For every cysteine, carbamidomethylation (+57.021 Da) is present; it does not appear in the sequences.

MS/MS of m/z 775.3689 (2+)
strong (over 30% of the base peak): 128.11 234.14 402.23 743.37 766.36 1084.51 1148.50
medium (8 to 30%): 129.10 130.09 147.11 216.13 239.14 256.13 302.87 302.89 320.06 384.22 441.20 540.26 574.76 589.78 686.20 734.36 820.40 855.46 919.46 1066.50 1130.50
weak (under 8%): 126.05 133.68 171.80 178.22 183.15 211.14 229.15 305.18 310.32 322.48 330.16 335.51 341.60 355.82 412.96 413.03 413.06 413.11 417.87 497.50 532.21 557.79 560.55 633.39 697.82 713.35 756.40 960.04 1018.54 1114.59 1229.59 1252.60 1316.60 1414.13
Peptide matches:
#1 (ac)-LTDCVVM(ox)RDPASK: 90%
Chemical formula: C63H108N18O23S2; Share of listed intensity explained: 71%; Bond coverage: 9 of 12; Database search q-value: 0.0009; From protein: Heterogeneous nuclear ribonucleoproteins A2/B1 (Hnrnpa2b1, O88569); Taxon: Mus musculus; Observed mass: 1548.723 Da; Stretches of unproven order: T2-D3, M7-D9
Annotated peaks:
128.11 → a1
129.10 → y1-H2O
130.09 → y1-NH3
147.11 → y1
216.13 → y2-H2O
229.15 → a2
234.14 → y2
239.14 → b2-H2O
256.13 → int. PAS
305.18 → y3
384.22 → y4-H2O
402.23 → y4
532.21 → b4
557.79 → y10-CH4SO++
574.76 → b9++
589.78 → y10++
697.82 → y12++
743.37 → prec-CH4SO++
756.40 → y7-CH4SO
766.36 → prec-H2O++
820.40 → y7
855.46 → y8-CH4SO
919.46 → y8
1018.54 → y9
1084.51 → b9-CH4SO
1130.50 → b9-H2O
1148.50 → b9
1229.59 → y11-CH4SO
1252.60 → b11-CH4SO
1316.60 → b11

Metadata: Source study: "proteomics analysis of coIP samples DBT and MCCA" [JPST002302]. Biological source: Mus musculus. The sample: treatment: anti-MCCA antibody pull-down. Digestion enzyme: trypsin. Fragmentation was carried out by HCD, with Q Exactive as the instrument.